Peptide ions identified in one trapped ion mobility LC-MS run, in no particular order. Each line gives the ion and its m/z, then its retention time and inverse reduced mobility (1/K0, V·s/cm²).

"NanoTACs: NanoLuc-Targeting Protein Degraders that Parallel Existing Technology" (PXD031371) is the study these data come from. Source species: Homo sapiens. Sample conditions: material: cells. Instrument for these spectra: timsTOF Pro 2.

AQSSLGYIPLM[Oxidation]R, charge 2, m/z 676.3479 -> 1/K0 0.981, RT 60.7 min
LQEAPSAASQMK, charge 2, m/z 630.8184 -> 1/K0 0.907, RT 40.8 min
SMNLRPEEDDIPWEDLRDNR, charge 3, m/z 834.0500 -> 1/K0 0.925, RT 84.9 min
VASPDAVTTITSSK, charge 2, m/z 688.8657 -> 1/K0 0.951, RT 55.3 min
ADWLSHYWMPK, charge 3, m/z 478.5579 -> 1/K0 0.785, RT 89.4 min
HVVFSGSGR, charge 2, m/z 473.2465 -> 1/K0 0.788, RT 13.4 min
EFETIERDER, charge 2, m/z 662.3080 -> 1/K0 0.909, RT 42.1 min
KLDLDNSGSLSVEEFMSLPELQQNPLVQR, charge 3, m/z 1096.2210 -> 1/K0 1.070, RT 109.8 min
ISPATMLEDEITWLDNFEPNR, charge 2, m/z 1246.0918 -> 1/K0 1.261, RT 118.5 min
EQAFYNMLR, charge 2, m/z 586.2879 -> 1/K0 0.875, RT 75.6 min
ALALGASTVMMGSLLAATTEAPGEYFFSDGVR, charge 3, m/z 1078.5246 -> 1/K0 1.213, RT 118.4 min
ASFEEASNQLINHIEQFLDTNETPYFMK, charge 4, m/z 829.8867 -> 1/K0 0.974, RT 118.0 min
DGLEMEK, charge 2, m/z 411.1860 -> 1/K0 0.728, RT 38.5 min
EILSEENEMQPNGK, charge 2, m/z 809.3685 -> 1/K0 0.988, RT 54.8 min
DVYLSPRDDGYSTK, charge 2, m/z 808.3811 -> 1/K0 1.022, RT 53.1 min
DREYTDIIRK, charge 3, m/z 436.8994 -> 1/K0 0.712, RT 42.8 min
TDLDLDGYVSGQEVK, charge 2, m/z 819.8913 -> 1/K0 1.035, RT 80.1 min
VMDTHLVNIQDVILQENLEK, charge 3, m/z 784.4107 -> 1/K0 0.922, RT 97.7 min
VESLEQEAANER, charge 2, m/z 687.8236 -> 1/K0 0.915, RT 48.3 min
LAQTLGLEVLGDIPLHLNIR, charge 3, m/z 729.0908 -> 1/K0 0.984, RT 109.8 min
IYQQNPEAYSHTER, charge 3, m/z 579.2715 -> 1/K0 0.833, RT 40.7 min
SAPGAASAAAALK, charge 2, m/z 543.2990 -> 1/K0 0.895, RT 45.1 min
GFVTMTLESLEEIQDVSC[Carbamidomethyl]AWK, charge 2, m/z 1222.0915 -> 1/K0 1.261, RT 116.3 min
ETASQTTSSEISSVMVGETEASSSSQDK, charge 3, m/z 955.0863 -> 1/K0 1.102, RT 79.2 min
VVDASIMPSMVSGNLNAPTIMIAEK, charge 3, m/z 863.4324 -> 1/K0 0.962, RT 104.2 min
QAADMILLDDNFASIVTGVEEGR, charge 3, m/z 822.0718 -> 1/K0 1.027, RT 113.3 min
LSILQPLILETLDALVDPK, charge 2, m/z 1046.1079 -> 1/K0 1.256, RT 118.8 min
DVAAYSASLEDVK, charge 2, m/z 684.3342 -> 1/K0 0.955, RT 71.9 min
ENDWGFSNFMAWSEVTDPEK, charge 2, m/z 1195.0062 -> 1/K0 1.243, RT 110.5 min
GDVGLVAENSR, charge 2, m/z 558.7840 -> 1/K0 0.870, RT 42.6 min
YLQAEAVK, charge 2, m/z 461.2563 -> 1/K0 0.809, RT 38.5 min
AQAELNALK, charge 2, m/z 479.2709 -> 1/K0 0.786, RT 42.6 min
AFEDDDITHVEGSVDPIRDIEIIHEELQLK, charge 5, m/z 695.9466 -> 1/K0 0.919, RT 108.3 min
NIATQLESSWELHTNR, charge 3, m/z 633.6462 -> 1/K0 0.875, RT 87.1 min
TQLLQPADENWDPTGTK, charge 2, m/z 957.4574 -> 1/K0 1.102, RT 79.8 min
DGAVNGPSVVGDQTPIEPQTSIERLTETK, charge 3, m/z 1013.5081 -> 1/K0 1.049, RT 90.4 min
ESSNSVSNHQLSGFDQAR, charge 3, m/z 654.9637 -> 1/K0 0.839, RT 47.1 min
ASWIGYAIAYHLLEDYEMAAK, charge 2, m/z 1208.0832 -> 1/K0 1.342, RT 115.5 min
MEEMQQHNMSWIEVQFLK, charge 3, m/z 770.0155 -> 1/K0 0.897, RT 96.9 min
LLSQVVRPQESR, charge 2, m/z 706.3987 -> 1/K0 0.978, RT 45.3 min
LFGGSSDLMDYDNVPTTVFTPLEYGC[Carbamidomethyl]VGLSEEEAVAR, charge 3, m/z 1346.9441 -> 1/K0 1.150, RT 113.7 min
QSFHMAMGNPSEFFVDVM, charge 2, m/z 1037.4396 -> 1/K0 1.144, RT 109.4 min
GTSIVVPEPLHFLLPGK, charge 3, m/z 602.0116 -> 1/K0 0.838, RT 103.4 min
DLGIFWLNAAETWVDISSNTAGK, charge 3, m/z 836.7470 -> 1/K0 1.016, RT 118.7 min
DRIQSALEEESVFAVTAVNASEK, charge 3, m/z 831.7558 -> 1/K0 1.065, RT 100.8 min
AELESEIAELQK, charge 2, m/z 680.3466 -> 1/K0 0.959, RT 75.6 min
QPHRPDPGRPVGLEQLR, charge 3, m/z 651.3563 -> 1/K0 0.852, RT 47.4 min
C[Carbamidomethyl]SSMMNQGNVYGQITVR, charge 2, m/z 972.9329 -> 1/K0 1.114, RT 71.8 min
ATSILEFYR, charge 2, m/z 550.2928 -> 1/K0 0.860, RT 81.2 min
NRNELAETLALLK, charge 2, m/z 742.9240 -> 1/K0 1.005, RT 88.4 min
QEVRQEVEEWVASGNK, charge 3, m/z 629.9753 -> 1/K0 0.833, RT 71.2 min